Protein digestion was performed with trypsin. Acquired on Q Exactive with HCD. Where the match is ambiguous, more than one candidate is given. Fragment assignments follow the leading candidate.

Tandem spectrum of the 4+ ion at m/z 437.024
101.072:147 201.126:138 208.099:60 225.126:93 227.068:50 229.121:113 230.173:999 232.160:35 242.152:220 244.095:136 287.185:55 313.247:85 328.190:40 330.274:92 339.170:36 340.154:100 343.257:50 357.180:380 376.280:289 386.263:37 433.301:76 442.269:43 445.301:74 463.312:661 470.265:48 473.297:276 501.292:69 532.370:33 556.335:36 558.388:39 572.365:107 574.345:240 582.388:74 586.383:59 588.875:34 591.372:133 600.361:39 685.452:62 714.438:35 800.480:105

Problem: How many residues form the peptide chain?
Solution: Residue count: 11.

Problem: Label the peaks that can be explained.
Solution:
376.280  y1
463.312  y2
232.160  y2++
591.372  y3
588.875  y6++
242.152  b2
357.180  b3
470.265  b4
445.301  y2-H2O
574.345  y3-NH3
287.185  y3-H2O++
225.126  b2-NH3
339.170  b3-H2O
340.154  b3-NH3
442.269  a4
201.126  int DL-CO
229.121  int DL
244.095  int QD
328.190  int DLV
473.297  int DK[+229.1629]
572.365  int VDK[+229.1629]
586.383  int DK[+229.1629]L
685.452  int LVDK[+229.1629]
714.438  int DK[+229.1629]LQ
101.072  Imm-Q
230.173  intact tag

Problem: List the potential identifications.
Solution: LQDLVDK[+229.1629]LQSK[+229.1629]
Estimated confidence: high